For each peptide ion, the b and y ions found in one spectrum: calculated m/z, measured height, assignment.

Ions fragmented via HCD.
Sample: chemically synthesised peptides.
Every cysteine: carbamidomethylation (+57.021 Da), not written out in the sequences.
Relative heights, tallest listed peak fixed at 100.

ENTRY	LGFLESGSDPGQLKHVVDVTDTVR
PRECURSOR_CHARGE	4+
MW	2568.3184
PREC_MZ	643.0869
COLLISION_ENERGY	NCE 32
1268.70(3) [y11]
1140.60(10) [y10]
1070.04(8) [y20++]
1005.52(25) [y19++]
1003.54(9) [y9]
962.00(14) [y18++]
933.49(6) [y17++]
904.47(29) [y8]
889.97(11) [y16++]
832.46(100) [y15++]
819.42(13) [y23+++]
805.41(41) [y7]
800.41(3) [y22+++]
791.39(2) [b8]
783.93(12) [y14++]
755.42(4) [y13++]
751.39(12) [y21+++]
713.69(12) [y20+++]
704.36(2) [b7]
691.39(12) [y12++]
690.38(21) [y6]
670.68(20) [y19+++]
647.34(2) [b6]
641.67(10) [y18+++]
634.85(7) [y11++]
627.32(3) [b18+++]
622.66(3) [y17+++]
593.65(3) [y16+++]
591.31(29) [y5]
570.80(10) [y10++]
560.31(6) [b5]
555.31(68) [y15+++]
490.26(12) [y4]
431.27(6) [b4]
375.24(20) [y3]
318.18(56) [b3]
296.16(2) [y5++]
175.12(14) [y1]
171.11(19) [b2]

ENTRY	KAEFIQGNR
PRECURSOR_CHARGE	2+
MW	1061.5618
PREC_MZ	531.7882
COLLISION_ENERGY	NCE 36
934.47(100) [y8]
863.44(79) [y7]
734.39(54) [y6]
589.33(4) [b5]
587.33(37) [y5]
476.25(5) [b4]
474.24(30) [y4]
346.18(17) [y3]
329.18(6) [b3]
289.16(1) [y2]
200.14(10) [b2]
175.12(19) [y1]

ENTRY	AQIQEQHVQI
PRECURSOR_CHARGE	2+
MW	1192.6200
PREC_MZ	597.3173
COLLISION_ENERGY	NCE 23
994.53(98) [y8]
934.47(19) [b8]
881.45(49) [y7]
835.41(8) [b7]
753.39(26) [y6]
624.35(11) [y5]
570.29(6) [b5]
561.80(8) [y9++]
531.77(38) [b9++]
497.77(23) [y8++]
496.29(12) [y4]
441.25(7) [b4]
313.19(28) [b3]
260.16(10) [y2]
200.10(100) [b2]

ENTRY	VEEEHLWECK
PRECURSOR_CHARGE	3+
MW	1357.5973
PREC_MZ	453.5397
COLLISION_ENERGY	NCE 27
1130.49(1) [y8]
1052.47(1) [b8]
1001.45(3) [y7]
923.43(1) [b7]
872.41(8) [y6]
737.35(3) [b6]
735.35(18) [y5]
630.27(100) [y9++]
624.26(6) [b5]
622.27(57) [y4]
565.75(41) [y8++]
526.74(1) [b8++]
501.23(12) [y7++]
487.20(1) [b4]
462.22(1) [b7++]
436.71(25) [y6++]
436.19(12) [y3]
369.18(1) [b6++]
368.18(1) [y5++]
358.16(1) [b3]
312.63(2) [b5++]
311.64(1) [y4++]
307.14(39) [y2]
229.12(19) [b2]
147.11(9) [y1]

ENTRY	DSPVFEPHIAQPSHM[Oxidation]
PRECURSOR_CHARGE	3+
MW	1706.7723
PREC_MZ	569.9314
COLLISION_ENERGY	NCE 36
1033.49(16) [y9]
936.44(5) [y8]
799.38(18) [y7]
753.36(10) [y13++]
704.84(22) [y12++]
686.29(33) [y6]
655.30(41) [y11++]
615.26(3) [y5]
581.77(5) [y10++]
517.25(100) [y9++]
487.20(60) [y4]
468.72(22) [y8++]
399.19(4) [b4]
390.14(6) [y3]
303.11(26) [y2]
300.12(5) [b3]
203.07(25) [b2]
166.05(54) [y1]

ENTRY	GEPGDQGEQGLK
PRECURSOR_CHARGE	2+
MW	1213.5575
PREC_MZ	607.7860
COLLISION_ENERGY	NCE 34
1028.50(14) [y10]
931.45(16) [y9]
874.43(8) [y8]
759.40(5) [y7]
631.34(8) [y6]
514.75(100) [y10++]
445.28(3) [y4]
317.22(5) [y3]
187.07(5) [b2]
147.11(9) [y1]

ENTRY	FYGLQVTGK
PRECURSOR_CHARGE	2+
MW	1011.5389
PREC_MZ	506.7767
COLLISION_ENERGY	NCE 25
865.48(15) [y8]
809.42(1) [b7]
708.37(1) [b6]
702.41(100) [y7]
645.39(5) [y6]
609.30(1) [b5]
532.31(10) [y5]
481.24(1) [b4]
433.24(10) [y8++]
404.25(7) [y4]
368.16(12) [b3]
351.71(1) [y7++]
323.20(1) [y6++]
311.14(35) [b2]
305.18(12) [y3]
266.66(1) [y5++]
204.13(6) [y2]
147.11(1) [y1]

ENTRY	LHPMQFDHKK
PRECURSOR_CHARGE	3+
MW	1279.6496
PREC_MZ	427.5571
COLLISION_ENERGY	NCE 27
1030.51(1) [y8]
933.46(9) [y7]
869.40(1) [b7]
802.42(13) [y6]
674.36(10) [y5]
607.30(2) [b5]
584.29(4) [y9++]
567.78(1) [b9++]
527.29(6) [y4]
515.76(100) [y8++]
503.73(1) [b8++]
479.24(2) [b4]
467.23(8) [y7++]
412.27(15) [y3]
401.71(1) [y6++]
348.20(1) [b3]
337.68(1) [y5++]
304.15(1) [b5++]
275.21(6) [y2]
264.15(1) [y4++]
251.15(98) [b2]
206.64(6) [y3++]
147.11(8) [y1]

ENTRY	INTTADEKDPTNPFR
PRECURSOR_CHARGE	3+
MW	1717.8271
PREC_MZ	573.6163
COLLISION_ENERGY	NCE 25
1289.61(1) [y11]
1103.55(1) [y9]
988.46(2) [b9]
974.51(1) [y8]
846.41(8) [y7]
803.38(51) [y14++]
746.36(100) [y13++]
731.38(17) [y6]
695.83(36) [y12++]
645.31(34) [y11++]
634.33(2) [y5]
616.29(1) [b6]
609.79(15) [y10++]
552.28(14) [y9++]
533.28(7) [y4]
501.27(1) [b5]
494.73(1) [b9++]
487.76(3) [y8++]
430.23(1) [b4]
423.71(2) [y7++]
419.24(10) [y3]
366.20(8) [y6++]
329.18(7) [b3]
267.15(1) [y4++]
228.13(27) [b2]
210.12(1) [y3++]
175.12(1) [y1]

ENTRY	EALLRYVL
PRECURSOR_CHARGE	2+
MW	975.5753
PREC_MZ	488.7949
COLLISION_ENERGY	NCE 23
847.54(9) [y7]
845.49(49) [b7]
776.50(80) [y6]
746.42(26) [b6]
663.42(79) [y5]
583.36(7) [b5]
550.33(60) [y4]
427.26(3) [b4]
423.25(17) [b7++]
394.23(3) [y3]
388.76(22) [y6++]
373.71(7) [b6++]
332.21(3) [y5++]
314.17(13) [b3]
292.18(6) [b5++]
231.17(21) [y2]
201.09(42) [b2]
132.10(100) [y1]